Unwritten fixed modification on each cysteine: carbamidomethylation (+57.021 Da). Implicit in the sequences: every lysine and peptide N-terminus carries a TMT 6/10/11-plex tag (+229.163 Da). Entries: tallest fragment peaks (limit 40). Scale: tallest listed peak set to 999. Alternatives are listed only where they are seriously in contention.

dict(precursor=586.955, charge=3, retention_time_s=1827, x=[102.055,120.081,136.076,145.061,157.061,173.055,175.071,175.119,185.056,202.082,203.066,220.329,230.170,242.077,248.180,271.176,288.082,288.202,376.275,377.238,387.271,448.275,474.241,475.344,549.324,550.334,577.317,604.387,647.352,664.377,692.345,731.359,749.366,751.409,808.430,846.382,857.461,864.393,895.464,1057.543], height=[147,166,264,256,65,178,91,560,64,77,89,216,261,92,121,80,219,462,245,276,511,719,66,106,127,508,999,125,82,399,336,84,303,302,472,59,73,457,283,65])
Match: FAEN(+0.98)GDSGSNYVIR (0.99)
Chemical formula: C73[13C]4H116N19[15N]O27 | Explained intensity: 88% | Bonds covered: 13 of 13 | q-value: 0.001 | Protein: Branched-chain amino acid ABC transporter substrate-binding protein (DQK91_04950, A0A6P1ZNW6) | Residues: 345-358 | Measured neutral mass: 1757.843 Da | Stretches of unproven order: none
Explained peaks: 577.317 = b3 | 448.275 = b2 | 175.119 = y1 | 387.271 = y3 | 550.334 = y4 | 808.430 = y7 | 288.202 = y2 | 864.393 = b6 | 664.377 = y5 | 692.345 = b4 | 749.366 = b5 | 751.409 = y6 | 895.464 = y8 | 377.238 = b1 | 136.076 = immonium Y | 230.170 = whole tag | 145.061 = internal SG | 288.082 = internal N(+0.98)GD | 173.055 = internal N(+0.98)G | 120.081 = immonium F | 102.055 = immonium E | 549.324 = a3 | 175.071 = internal DS-CO | 203.066 = internal DS | 731.359 = b5-H2O | 647.352 = y5-NH3 | 271.176 = y2-NH3 | 202.082 = internal SN | 185.056 = internal DS-H2O | 846.382 = b6-H2O

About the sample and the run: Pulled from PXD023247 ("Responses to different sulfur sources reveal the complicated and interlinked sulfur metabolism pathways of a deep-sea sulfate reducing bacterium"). Taxonomy: Oceanidesulfovibrio marinus. Sample details: run type: fraction series; strain: CS1; material: cells. Proteolysis was carried out with trypsin. Instrument: Q Exactive Plus; fragmentation: HCD.